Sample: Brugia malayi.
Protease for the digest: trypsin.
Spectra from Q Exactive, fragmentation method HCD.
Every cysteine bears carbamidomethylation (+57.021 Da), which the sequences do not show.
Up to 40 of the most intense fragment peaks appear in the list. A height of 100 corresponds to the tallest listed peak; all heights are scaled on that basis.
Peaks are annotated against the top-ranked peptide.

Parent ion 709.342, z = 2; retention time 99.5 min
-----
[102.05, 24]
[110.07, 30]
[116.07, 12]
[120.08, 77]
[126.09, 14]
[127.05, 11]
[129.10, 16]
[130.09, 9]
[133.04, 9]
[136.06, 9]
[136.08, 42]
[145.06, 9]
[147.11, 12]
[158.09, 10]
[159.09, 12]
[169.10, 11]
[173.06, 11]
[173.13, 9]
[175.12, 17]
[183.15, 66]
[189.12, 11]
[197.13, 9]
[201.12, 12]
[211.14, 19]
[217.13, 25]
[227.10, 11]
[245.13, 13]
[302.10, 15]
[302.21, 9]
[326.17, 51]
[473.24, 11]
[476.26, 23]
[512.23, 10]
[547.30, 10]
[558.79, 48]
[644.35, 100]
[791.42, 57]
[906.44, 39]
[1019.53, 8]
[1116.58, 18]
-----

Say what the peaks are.
175.12	y1 +R
476.26	y4 +PFG
547.30	y5 +A
644.35	y6 +P
791.42	y7 +F
906.44	y8 +D
1019.53	y9 +I
1116.58	y10 +P
558.79	y10 2+
173.06	b2 +N[Deamidated]G
302.10	b3 +E
512.23	b5 +PI
158.09	y1-NH3
145.06	a2
169.10	int. PA
183.15	int. PI-CO
211.14	int. PI
217.13	int. FP-CO
227.10	int. EP
245.13	int. FP
326.17	int. PID
473.24	int. PIDF
102.05	immonium E
120.08	immonium F

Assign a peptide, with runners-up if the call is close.
N[Deamidated]GEPIDFPAPFGR, 98%

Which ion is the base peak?
m/z 644.35 is y6: the last 6 residues (PAPFGR), charge 1+.